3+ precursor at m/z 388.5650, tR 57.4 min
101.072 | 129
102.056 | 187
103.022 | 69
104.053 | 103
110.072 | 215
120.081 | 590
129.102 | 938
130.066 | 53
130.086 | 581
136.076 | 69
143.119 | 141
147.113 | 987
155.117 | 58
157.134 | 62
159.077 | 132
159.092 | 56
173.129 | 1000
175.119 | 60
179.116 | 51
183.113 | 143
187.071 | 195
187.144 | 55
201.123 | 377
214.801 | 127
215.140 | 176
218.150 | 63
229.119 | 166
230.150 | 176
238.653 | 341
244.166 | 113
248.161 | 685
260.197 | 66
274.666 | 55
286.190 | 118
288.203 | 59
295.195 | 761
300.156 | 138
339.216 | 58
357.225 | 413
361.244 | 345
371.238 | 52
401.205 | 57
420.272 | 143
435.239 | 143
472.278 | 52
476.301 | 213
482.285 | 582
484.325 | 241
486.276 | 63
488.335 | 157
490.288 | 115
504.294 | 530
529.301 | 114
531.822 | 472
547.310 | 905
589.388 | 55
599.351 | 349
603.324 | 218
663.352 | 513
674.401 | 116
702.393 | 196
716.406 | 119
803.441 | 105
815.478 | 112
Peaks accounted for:
102.06: E immonium
120.08: F immonium
129.10: y1-H2O
130.09: y1-NH3
147.11: y1
159.08: int(GE-CO)
173.13: a2
179.12: b3^2+
183.11: b2-H2O
187.07: int(GE)
187.14: int(LT-CO)
201.12: b2
215.14: int(LT)
230.15: y2-H2O
248.16: y2
300.16: int(IGE)
339.22: b3-H2O
357.23: b3
361.24: y3
401.21: int(GELT)
472.28: y4-H2O
476.30: a4
482.29: y8^2+
490.29: y4
504.29: b4
529.30: y5-H2O
531.82: y9^2+
547.31: y5
674.40: b6
803.44: b7
Match: TVRFIGELTK [near certain, 99%]
Modifications: none | Chemical formula: C53H90N14O15 | Calculated mass: 1162.6710 Da | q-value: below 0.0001 | Taxon: Mus musculus | Measured neutral mass: 1162.673 Da

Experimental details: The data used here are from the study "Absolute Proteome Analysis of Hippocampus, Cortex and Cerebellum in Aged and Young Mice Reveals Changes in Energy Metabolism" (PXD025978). Species: Mus musculus. The sample: strain: C57BL/10J; extract: SDS lysate, MED FASP LysC and trypsin digest. For digestion, trypsin was used. Mass spectrometer Q Exactive HF, fragmentation HCD.